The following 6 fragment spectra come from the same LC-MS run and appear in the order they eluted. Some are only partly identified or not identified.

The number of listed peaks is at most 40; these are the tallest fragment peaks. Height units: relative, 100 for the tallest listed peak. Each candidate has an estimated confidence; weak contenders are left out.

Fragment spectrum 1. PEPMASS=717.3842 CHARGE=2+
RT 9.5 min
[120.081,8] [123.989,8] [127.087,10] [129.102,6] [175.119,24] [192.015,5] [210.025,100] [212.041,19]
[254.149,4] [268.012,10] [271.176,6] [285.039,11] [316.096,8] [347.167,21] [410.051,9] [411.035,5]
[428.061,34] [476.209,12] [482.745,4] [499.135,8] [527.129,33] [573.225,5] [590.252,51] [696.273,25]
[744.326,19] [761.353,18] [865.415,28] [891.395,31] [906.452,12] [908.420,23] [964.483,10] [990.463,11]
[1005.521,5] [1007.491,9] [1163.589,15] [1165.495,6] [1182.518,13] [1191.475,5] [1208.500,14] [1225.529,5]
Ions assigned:
y1 175.119
y8 906.452
y9 1005.521
y11 1163.589
b2 271.176
b2-NH3 254.149
Proposed sequence: VK[Carbamyl]SAVTDTDTVVR
P(correct): 0.35
Next best: [Carbamyl]-VKSAVTDTDTVVR (0.05)

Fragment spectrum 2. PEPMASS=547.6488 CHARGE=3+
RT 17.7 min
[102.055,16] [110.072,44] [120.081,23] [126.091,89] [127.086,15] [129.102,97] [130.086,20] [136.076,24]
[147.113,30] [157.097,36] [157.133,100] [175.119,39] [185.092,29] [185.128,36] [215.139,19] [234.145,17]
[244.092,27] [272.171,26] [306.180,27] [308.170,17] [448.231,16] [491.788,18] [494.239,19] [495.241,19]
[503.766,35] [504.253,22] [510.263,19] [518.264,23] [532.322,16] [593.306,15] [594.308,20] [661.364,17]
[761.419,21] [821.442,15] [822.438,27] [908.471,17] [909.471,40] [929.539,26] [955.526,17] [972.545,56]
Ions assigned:
y1 175.119
y4 532.322
y5 661.364
y8 972.545
b2 185.128
y8-NH3 955.526
a2 157.133
immonium E 102.055
Proposed sequence: ALENIKPTLEVK[Carbamyl]SR
P(correct): 0.35

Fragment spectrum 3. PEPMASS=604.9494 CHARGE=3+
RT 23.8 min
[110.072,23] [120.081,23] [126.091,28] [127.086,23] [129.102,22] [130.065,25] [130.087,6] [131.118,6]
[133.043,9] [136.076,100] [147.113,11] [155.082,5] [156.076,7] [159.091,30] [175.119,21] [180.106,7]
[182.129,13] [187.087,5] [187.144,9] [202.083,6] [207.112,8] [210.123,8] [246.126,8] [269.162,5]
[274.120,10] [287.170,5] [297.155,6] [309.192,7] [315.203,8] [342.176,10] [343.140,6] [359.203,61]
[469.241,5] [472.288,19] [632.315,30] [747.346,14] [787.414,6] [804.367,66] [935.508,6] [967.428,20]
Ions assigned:
y1 175.119
y3 359.203
y3(2+) 180.106
y4 472.288
y5 632.315
y6 747.346
y7 804.367
y8 967.428
b3 202.083
y3-NH3 342.176
b4-H2O 297.155
internal SW 274.120
immonium K(ac)-NH3 126.091
immonium C(cam) 133.043
immonium Y 136.076
immonium W 159.091
Proposed sequence: GGSLK[Acetyl]SSWYGDC[Carbamidomethyl]LPSR selected as M+1
P(correct): 0.99

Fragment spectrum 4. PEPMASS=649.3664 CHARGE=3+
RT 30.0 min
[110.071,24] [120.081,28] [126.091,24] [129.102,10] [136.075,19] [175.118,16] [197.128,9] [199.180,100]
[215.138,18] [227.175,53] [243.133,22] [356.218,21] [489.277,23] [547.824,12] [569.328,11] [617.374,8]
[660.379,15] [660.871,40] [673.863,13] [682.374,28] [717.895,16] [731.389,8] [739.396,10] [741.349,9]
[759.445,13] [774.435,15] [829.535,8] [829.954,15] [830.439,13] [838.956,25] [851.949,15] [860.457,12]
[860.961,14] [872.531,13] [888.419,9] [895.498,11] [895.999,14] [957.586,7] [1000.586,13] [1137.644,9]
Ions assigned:
y1 175.118
y4 489.277
y5 660.379
y6 759.445
y7 872.531
y8 1000.586
y9 1137.644
y9(2+) 569.328
y11(2+) 682.374
y12(2+) 739.396
y14(2+) 860.457
b2 227.175
b3 356.218
y11-NH3(2+) 673.863
y14-NH3(2+) 851.949
a2 199.180
internal LE-CO 215.138
internal LE 243.133
immonium H 110.071
y14(2+) iso1 860.961
Proposed sequence: ILELNPEHQLVK[Carbamyl]SLNR
P(correct): 0.85

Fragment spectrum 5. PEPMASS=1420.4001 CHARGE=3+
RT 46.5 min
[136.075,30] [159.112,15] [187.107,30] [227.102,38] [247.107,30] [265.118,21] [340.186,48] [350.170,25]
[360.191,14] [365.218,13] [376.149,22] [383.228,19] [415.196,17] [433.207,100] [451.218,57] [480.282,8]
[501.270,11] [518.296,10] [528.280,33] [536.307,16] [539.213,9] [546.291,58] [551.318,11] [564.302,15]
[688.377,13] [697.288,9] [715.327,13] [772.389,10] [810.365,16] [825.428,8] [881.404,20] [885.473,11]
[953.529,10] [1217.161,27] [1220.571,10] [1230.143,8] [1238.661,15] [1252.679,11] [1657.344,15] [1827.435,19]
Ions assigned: none
Proposed sequence: no confident match

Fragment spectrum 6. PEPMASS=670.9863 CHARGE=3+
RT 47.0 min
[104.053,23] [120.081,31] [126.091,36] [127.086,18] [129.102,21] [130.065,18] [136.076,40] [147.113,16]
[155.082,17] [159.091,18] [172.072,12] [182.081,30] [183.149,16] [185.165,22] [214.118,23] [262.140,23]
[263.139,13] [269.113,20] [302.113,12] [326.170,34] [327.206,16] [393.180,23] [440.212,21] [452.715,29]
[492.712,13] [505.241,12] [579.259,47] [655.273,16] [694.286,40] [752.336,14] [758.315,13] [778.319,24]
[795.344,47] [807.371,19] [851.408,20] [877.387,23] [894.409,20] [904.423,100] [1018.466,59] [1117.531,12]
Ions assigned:
y1 147.113
y2 262.140
y3 393.180
y4 579.259
y5 694.286
y6 807.371
y7 904.423
y7(2+) 452.715
y8 1018.466
y9 1117.531
b7 795.344
b8 894.409
y1-H2O 129.102
b7-NH3 778.319
b8-NH3 877.387
internal GN 172.072
internal NV 214.118
internal DW 302.113
internal PLD 326.170
internal NPLD 440.212
internal PLDWMD 758.315
immonium M 104.053
immonium F 120.081
immonium W 159.091
Proposed sequence: MSK[Carbamyl]SFGNVVNPLDWMDK
P(correct): 0.75
Next best: [Carbamyl]-MSKSFGNVVNPLDWMDK (0.05)

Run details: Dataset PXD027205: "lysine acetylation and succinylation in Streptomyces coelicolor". The analysed material came from Streptomyces coelicolor. The sample: strain: M145; material: mycelium cells; medium: TSB with 50 mM glucose; time: log phase, 2 days. Protease: trypsin. Recorded with HCD fragmentation (instrument: Q Exactive HF-X).